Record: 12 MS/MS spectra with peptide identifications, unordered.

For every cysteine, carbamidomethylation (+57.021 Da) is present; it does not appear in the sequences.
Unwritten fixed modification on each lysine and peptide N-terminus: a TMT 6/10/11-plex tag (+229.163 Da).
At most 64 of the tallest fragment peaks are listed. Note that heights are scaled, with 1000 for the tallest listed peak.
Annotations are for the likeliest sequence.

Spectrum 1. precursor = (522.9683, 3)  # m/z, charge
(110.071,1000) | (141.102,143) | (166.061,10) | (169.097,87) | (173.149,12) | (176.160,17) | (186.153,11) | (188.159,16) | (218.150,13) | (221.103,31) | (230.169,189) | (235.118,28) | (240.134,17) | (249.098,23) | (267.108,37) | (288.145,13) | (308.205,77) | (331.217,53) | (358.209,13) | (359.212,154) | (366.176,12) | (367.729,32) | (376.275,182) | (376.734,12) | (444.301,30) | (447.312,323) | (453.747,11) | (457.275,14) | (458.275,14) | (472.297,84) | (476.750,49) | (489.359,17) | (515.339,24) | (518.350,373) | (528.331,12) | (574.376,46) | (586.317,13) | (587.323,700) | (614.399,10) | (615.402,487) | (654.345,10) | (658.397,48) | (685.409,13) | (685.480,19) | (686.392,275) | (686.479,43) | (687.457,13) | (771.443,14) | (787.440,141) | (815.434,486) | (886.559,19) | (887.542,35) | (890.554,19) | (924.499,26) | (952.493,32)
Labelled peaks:
y1+: 376.275
y2+: 447.312
y3+: 518.350
y4+: 615.402
y4++: 308.205
y5++: 376.734
b1+: 359.212
b2+: 472.297
b3+: 587.323
b4+: 686.392
b5+: 815.434
b6+: 952.493
b6++: 476.750
a1+: 331.217
a2+: 444.301
a4+: 658.397
a5+: 787.440
a6+: 924.499
int(PA-CO): 141.102
int(PA): 169.097
int(HP): 235.118
int(PAA): 240.134
int(EH-H2O): 249.098
int(EH): 267.108
int(VEH): 366.176
immonium H: 110.071
intact tag: 230.169
Peptide candidates: {"ELDVEHPAAK": "very strong, 99%"}
Modified residues: only the fixed ones | Share of listed intensity explained: 91% | Protein match: T-complex protein 1 subunit theta (CCT8, Q7K3J0) | Location: 75-84 | Observed mass: 1565.883 Da

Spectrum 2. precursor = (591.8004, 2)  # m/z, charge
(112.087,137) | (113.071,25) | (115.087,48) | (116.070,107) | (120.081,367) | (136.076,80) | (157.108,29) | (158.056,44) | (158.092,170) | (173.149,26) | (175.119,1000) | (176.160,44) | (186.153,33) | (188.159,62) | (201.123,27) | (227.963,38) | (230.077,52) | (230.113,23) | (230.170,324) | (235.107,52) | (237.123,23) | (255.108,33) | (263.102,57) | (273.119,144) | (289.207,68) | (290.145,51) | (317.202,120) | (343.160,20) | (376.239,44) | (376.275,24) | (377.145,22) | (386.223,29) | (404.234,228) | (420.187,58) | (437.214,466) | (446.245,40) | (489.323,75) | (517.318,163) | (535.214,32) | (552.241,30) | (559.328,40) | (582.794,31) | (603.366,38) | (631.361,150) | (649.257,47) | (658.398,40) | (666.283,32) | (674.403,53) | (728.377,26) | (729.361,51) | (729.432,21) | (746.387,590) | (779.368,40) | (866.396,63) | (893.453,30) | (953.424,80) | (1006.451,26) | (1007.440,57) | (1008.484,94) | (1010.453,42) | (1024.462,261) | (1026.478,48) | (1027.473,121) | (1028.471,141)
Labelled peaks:
y1+: 175.119
y2+: 290.145
y3+: 437.214
y4+: 552.241
y5+: 666.283
y6+: 779.368
y7+: 866.396
b1+: 317.202
b2+: 404.234
b3+: 517.318
b4+: 631.361
b5+: 746.387
b6+: 893.453
b7+: 1008.484
y1-H2O+: 157.108
y1-NH3+: 158.092
y2-NH3+: 273.119
y3-NH3+: 420.187
y4-NH3+: 535.214
y5-NH3+: 649.257
b2-H2O+: 386.223
b5-H2O+: 728.377
b5-NH3+: 729.361
a1+: 289.207
a2+: 376.239
a3+: 489.323
a4+: 603.366
p-H2O++: 582.794
int(SL): 201.123
int(ND): 230.077
int(DF-CO): 235.107
int(DF): 263.102
int(LND): 343.160
int(NDF): 377.145
immonium R-NH3: 112.087
immonium F: 120.081
intact tag: 230.170
Peptide candidates: {"SSLNDFDR": "very strong, 99%"}
Modified residues: only the fixed ones | Share of listed intensity explained: 76% | Observed mass: 1181.586 Da

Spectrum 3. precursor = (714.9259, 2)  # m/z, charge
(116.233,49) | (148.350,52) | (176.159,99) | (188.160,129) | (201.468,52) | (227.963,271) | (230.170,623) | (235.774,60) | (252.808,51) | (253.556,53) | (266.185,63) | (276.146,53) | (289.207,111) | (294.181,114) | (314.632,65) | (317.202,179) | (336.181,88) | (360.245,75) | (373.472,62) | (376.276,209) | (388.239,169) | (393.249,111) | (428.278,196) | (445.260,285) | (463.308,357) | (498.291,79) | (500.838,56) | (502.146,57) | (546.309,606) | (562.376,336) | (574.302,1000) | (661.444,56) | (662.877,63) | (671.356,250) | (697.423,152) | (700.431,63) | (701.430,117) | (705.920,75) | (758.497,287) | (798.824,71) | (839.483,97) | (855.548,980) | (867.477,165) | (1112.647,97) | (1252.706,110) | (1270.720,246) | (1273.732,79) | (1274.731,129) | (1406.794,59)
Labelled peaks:
y1+: 376.276
y2+: 463.308
y3+: 562.376
y4+: 661.444
y5+: 758.497
y6+: 855.548
y6++: 428.278
y9+: 1112.647
b1+: 317.202
b2+: 388.239
b3+: 445.260
b4+: 574.302
b5+: 671.356
b7+: 867.477
a1+: 289.207
a2+: 360.245
a4+: 546.309
a7+: 839.483
p-H2O++: 705.920
int(PPV): 294.181
int(PPVV): 393.249
intact tag: 230.170
Peptide candidates: {"SAGEPPVVSK": "very strong, 99%"}
Modified residues: only the fixed ones | Share of listed intensity explained: 72% | Protein match: GH05942p (DmTOM1, Q9VSZ1) | Location: 452-461 | Observed mass: 1427.837 Da

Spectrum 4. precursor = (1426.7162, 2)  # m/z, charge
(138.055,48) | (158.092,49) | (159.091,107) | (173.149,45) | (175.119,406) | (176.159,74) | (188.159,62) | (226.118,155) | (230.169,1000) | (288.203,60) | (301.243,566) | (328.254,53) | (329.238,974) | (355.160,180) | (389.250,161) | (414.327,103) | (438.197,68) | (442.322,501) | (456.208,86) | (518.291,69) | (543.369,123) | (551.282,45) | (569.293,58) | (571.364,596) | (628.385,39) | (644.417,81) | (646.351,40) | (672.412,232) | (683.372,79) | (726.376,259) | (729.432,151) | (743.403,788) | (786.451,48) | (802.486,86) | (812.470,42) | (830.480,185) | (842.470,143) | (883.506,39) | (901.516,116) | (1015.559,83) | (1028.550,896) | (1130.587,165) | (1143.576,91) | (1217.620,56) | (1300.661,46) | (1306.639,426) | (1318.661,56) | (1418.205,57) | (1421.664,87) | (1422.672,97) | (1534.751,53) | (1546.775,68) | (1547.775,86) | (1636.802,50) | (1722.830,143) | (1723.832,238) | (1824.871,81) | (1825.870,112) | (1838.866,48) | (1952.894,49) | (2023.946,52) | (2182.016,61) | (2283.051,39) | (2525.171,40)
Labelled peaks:
y1+: 175.119
y2+: 288.203
y3+: 389.250
y4+: 518.291
y5+: 646.351
y6+: 743.403
y7+: 842.470
y8+: 1028.550
y9+: 1143.576
y10+: 1306.639
y11+: 1421.664
y12+: 1534.751
y14+: 1722.830
b1+: 329.238
b2+: 442.322
b3+: 571.364
b4+: 672.412
b5+: 729.432
b6+: 830.480
b7+: 901.516
b8+: 1015.559
b9+: 1130.587
b10+: 1217.620
b11+: 1318.661
b13+: 1546.775
b15+: 1824.871
y1-NH3+: 158.092
y6-NH3+: 726.376
b6-H2O+: 812.470
b7-H2O+: 883.506
b11-H2O+: 1300.661
a1+: 301.243
a2+: 414.327
a3+: 543.369
a4+: 644.417
a6+: 802.486
p-NH3++: 1418.205
int(PQ): 226.118
int(PQE): 355.160
int(PQET): 456.208
int(PQETL): 569.293
immonium W: 159.091
intact tag: 230.169
y11+ M+1: 1422.672
b13+ M+1: 1547.775
y14+ M+1: 1723.832
b15+ M+1: 1825.870
Peptide candidates: {"VIETGTANDSTIDYDWVPQETLR": "very strong, 99%"}
Modified residues: only the fixed ones | Share of listed intensity explained: 92% | Protein match: Translocon-associated protein subunit alpha (l(1)G0320, Q9W335) | Location: 236-258 | Observed mass: 2851.418 Da

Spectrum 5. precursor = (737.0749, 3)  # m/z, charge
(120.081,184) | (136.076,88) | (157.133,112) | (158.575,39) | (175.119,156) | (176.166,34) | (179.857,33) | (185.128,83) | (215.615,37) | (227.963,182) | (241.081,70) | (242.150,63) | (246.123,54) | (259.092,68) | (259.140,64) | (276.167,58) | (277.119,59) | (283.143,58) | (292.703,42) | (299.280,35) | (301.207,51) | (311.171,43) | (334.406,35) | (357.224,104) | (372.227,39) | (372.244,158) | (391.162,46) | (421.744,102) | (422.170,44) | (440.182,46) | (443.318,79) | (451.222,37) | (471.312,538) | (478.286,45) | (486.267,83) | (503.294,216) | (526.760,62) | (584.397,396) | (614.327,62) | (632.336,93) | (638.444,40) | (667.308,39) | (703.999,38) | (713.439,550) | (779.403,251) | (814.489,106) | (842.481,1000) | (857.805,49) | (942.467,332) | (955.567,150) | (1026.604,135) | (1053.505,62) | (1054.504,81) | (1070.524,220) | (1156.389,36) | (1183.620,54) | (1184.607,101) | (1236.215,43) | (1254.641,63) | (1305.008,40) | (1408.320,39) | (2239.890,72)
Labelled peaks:
y1+: 175.119
y2+: 276.167
y4+: 503.294
y5+: 632.336
y6+: 779.403
y7+: 942.467
y8+: 1070.524
y9+: 1183.620
y10+: 1254.641
b1+: 301.207
b2+: 372.244
b3+: 471.312
b4+: 584.397
b5+: 713.439
b6+: 842.481
b7+: 955.567
b8+: 1026.604
y2-NH3+: 259.140
y3-NH3+: 372.227
y4-NH3+: 486.267
y5-H2O+: 614.327
y8-NH3+: 1053.505
y8-H2O++: 526.760
a3+: 443.318
a6+: 814.489
int(LA-CO): 157.133
int(LA): 185.128
int(EE-H2O): 241.081
int(LQ): 242.150
int(EE): 259.092
int(FE): 277.119
int(FEN): 391.162
int(YFE-H2O): 422.170
int(YFE): 440.182
immonium F: 120.081
immonium Y: 136.076
y8-NH3+ M+1: 1054.504
Peptide candidates: {"AAVIEELALQYFENLTR": "very strong, 99%"}
Modified residues: only the fixed ones | Share of listed intensity explained: 81% | Protein match: N(Alpha)-acetyltransferase 15/16, isoform A (Naa15-16, Q9VWI2) | Location: 339-355 | Observed mass: 2208.203 Da

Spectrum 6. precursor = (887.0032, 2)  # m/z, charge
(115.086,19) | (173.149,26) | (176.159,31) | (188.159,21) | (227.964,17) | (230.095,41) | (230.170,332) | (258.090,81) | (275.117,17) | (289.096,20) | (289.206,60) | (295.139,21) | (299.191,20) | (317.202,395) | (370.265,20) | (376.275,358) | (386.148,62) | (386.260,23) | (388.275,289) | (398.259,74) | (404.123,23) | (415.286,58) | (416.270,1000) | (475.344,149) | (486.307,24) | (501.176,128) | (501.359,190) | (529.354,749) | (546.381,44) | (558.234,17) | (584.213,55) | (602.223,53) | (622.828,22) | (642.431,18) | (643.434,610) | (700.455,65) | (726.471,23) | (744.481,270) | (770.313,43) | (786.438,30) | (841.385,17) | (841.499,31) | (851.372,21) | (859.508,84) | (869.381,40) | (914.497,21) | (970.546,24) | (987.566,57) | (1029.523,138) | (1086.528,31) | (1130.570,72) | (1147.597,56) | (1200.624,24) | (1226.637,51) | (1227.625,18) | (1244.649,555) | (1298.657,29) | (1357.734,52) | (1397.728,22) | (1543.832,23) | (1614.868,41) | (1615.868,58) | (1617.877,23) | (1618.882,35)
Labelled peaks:
y1+: 376.275
y2+: 475.344
y3+: 546.381
y4+: 643.434
y5+: 744.481
y6+: 859.508
y7+: 987.566
y8+: 1147.597
y9+: 1244.649
y9++: 622.828
y10+: 1357.734
b1+: 317.202
b2+: 416.270
b3+: 529.354
b5+: 786.438
b6+: 914.497
b7+: 1029.523
b8+: 1130.570
b9+: 1227.625
b10+: 1298.657
b11+: 1397.728
y5-H2O+: 726.471
y6-H2O+: 841.499
y7-NH3+: 970.546
y9-H2O+: 1226.637
b2-H2O+: 398.259
a1+: 289.206
a2+: 388.275
a3+: 501.359
int(PC-CO): 230.095
int(PC): 258.090
int(CQ): 289.096
int(PCQ): 386.148
int(CQD): 404.123
int(PCQD): 501.176
int(PCQDT): 602.223
intact tag: 230.170
Peptide candidates: {"SVIPCQDTPAVK": "very strong, 99%"}
Modified residues: only the fixed ones | Share of listed intensity explained: 89% | Observed mass: 1771.992 Da

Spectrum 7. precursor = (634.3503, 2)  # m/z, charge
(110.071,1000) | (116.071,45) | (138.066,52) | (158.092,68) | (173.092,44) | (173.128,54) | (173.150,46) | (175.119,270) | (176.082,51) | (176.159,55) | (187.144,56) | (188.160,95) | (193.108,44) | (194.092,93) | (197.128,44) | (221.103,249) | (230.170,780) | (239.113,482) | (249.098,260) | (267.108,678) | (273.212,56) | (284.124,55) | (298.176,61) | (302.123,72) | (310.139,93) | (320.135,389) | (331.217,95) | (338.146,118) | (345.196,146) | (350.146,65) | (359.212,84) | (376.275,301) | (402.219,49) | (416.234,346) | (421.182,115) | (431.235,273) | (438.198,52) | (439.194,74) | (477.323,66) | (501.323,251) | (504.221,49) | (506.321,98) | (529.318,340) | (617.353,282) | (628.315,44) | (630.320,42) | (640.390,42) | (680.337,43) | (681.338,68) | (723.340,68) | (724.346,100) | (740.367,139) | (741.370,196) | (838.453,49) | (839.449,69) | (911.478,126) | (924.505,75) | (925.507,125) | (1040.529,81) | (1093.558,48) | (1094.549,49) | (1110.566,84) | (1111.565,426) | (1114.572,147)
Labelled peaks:
y1+: 376.275
y2+: 477.323
y3+: 640.390
b1+: 345.196
b2+: 402.219
b4+: 628.315
intact tag: 230.170
Peptide candidates: {"DGPEYTK": "strong, 90%"}
Modified residues: only the fixed ones | Share of listed intensity explained: 14% | Observed mass: 1266.686 Da

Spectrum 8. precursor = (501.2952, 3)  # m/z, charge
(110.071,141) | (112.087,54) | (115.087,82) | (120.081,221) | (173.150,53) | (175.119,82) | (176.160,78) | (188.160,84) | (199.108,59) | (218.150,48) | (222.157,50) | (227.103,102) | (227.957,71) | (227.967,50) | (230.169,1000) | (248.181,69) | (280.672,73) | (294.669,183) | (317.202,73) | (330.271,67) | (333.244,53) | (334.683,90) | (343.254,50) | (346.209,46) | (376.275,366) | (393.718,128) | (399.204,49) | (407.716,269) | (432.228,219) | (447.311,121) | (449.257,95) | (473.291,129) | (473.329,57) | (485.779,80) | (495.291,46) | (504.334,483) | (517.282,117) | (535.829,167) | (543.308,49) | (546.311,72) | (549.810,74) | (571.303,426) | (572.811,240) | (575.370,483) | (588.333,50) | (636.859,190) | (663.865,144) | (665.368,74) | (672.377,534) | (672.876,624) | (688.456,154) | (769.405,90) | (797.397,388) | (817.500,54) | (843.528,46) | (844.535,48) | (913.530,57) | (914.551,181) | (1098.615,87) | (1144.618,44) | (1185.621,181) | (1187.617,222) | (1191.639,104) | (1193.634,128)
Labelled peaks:
y1+: 376.275
y2+: 447.311
y3+: 504.334
y4+: 575.370
y5+: 688.456
y6+: 817.500
y7+: 914.551
y8++: 535.829
b1+: 317.202
b2+: 432.228
b3+: 588.333
b3++: 294.669
b5++: 407.716
b3-NH3+: 571.303
b4-NH3++: 334.683
b5-NH3+: 797.397
b5-NH3++: 399.204
p-H2O+++: 495.291
immonium R-NH3: 112.087
intact tag: 230.169
Peptide candidates: {"SDRPELAGAK": "very strong, 99%"}
Modified residues: only the fixed ones | Share of listed intensity explained: 49% | Protein match: LD07532p (wal, Q7KLW5) | Location: 217-226 | Observed mass: 1500.864 Da

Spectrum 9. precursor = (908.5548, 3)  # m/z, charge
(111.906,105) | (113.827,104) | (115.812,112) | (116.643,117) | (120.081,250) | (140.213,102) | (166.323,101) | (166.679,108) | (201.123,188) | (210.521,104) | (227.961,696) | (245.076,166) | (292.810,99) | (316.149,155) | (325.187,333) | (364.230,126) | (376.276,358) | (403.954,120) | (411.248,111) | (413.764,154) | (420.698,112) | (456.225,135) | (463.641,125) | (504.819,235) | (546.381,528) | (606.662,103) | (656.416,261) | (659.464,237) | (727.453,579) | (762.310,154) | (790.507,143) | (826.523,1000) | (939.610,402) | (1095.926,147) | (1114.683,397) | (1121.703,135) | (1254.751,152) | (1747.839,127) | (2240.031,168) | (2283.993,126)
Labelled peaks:
y1+: 376.276
y3+: 546.381
y4+: 659.464
y5+: 790.507
y8+: 1114.683
b4+: 656.416
b5+: 727.453
b6+: 826.523
b7+: 939.610
b10+: 1254.751
b9-H2O+: 1121.703
int(LS): 201.123
int(DE): 245.076
int(SLD): 316.149
int(PLN): 325.187
int(PLNM): 456.225
Peptide candidates: {"IVVDAVLSLDELLPLNMIGIK": "very strong, 99%"}
Modified residues: only the fixed ones | Share of listed intensity explained: 58% | Protein match: T-complex protein 1 subunit eta (CCT7, Q9VHL2) | Location: 177-197 | Observed mass: 2722.643 Da

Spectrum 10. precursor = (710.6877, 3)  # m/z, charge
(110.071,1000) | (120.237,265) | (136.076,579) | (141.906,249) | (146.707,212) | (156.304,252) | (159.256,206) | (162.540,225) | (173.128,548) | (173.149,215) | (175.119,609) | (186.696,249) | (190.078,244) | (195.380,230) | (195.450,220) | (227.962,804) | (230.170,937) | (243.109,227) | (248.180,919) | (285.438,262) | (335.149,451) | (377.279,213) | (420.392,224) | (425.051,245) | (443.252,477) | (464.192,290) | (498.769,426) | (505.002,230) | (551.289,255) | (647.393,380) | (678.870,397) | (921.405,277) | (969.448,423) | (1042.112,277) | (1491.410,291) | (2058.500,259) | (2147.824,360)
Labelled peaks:
y1+: 175.119
y2+: 335.149
y3+: 464.192
y7+: 921.405
b7++: 498.769
immonium H: 110.071
intact tag: 230.170
Peptide candidates: {"TVDSVHQNVQTLDECR": "strong, 90%"}
Modified residues: only the fixed ones | Share of listed intensity explained: 29% | Protein match: Morpheyus, isoform A (mey, Q9V9X1) | Location: 332-347 | Observed mass: 2129.041 Da

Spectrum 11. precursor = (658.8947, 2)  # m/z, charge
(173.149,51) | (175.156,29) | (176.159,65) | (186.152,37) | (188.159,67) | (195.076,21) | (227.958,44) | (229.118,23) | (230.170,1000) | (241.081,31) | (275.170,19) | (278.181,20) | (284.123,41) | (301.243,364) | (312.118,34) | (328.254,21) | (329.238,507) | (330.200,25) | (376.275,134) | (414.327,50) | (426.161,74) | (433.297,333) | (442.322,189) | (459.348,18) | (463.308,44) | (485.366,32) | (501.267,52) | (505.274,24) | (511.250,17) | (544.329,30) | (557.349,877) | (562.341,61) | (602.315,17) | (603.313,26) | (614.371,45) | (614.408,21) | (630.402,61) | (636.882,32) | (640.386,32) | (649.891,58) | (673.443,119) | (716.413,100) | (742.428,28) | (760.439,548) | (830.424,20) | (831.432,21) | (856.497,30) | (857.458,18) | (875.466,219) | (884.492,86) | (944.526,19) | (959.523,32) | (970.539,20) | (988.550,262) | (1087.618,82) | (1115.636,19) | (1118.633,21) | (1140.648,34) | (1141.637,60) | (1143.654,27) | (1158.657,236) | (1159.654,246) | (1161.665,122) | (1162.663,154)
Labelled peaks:
y1+: 376.275
y2+: 433.297
y3+: 562.341
y4++: 330.200
y5+: 760.439
y6+: 875.466
y7+: 988.550
b1+: 329.238
b2+: 442.322
b3+: 557.349
b6+: 884.492
y3-H2O+: 544.329
y5-H2O+: 742.428
y6-H2O+: 857.458
y7-H2O+: 970.539
b4-H2O+: 640.386
a1+: 301.243
a2+: 414.327
a6+: 856.497
p-H2O++: 649.891
int(ID): 229.118
int(PEG): 284.123
intact tag: 230.170
Peptide candidates: {"VIDTPEGK": "very strong, 99%"}
Modified residues: only the fixed ones | Share of listed intensity explained: 69% | Protein match: Glycogen phosphorylase (Glyp, Q9XTL9) | Location: 207-214 | Observed mass: 1315.775 Da

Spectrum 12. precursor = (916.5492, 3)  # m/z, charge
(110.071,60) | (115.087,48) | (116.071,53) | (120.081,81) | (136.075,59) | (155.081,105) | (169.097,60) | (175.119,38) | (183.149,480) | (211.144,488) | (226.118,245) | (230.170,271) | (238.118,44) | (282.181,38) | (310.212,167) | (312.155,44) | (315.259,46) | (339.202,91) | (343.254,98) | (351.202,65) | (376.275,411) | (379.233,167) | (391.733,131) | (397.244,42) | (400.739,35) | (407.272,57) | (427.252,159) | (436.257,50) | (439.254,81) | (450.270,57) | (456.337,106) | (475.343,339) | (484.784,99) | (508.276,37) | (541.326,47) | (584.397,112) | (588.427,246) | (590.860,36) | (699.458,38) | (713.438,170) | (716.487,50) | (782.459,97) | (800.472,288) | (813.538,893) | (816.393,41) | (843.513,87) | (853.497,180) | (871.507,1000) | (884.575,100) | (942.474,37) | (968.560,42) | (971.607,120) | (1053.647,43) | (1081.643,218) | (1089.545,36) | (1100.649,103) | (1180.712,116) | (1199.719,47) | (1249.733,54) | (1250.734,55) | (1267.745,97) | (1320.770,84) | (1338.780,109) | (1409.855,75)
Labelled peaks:
y1+: 376.275
y2+: 475.343
y3+: 588.427
y4+: 716.487
y5+: 813.538
y5++: 407.272
y6+: 884.575
y7+: 971.607
y8+: 1100.649
y9+: 1199.719
y11+: 1409.855
b1+: 343.254
b2+: 456.337
b3+: 584.397
b4+: 713.438
b5+: 800.472
b6+: 871.507
b7+: 968.560
b8+: 1081.643
b9+: 1180.712
b10+: 1267.745
b11+: 1338.780
y4-NH3+: 699.458
b5-H2O+: 782.459
b6-H2O+: 853.497
b10-H2O+: 1249.733
b11-H2O+: 1320.770
a1+: 315.259
a6+: 843.513
a8+: 1053.647
int(AP): 169.097
int(PI-CO): 183.149
int(PI): 211.144
int(PQ): 226.118
int(API): 282.181
int(PIV): 310.212
int(PQI): 339.202
int(PIVS): 397.244
int(PLVE): 439.254
intact tag: 230.170
b10-H2O+ M+1: 1250.734
Peptide candidates: {"ILQESAPIVSAPLVESAPQIVK": "very strong, 99%"}
Modified residues: only the fixed ones | Share of listed intensity explained: 83% | Observed mass: 2746.626 Da

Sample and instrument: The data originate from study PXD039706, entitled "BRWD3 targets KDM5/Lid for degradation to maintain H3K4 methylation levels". This one is from Drosophila melanogaster. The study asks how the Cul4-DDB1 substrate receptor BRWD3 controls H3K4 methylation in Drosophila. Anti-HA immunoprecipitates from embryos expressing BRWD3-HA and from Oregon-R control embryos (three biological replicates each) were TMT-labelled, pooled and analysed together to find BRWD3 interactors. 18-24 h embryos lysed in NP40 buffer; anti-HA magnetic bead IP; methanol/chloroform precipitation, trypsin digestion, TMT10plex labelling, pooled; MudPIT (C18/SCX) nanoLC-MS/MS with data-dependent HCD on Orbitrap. Recorded for this sample: material: embryos; time: 18-24 h after egg laying; extract: anti-HA immunoprecipitation; mixed conditions: BRWD3-HA IP and Oregon-R control IP, 3 replicates each. The proteins underwent trypsin digestion. Data were collected with HCD fragmentation on Orbitrap Fusion.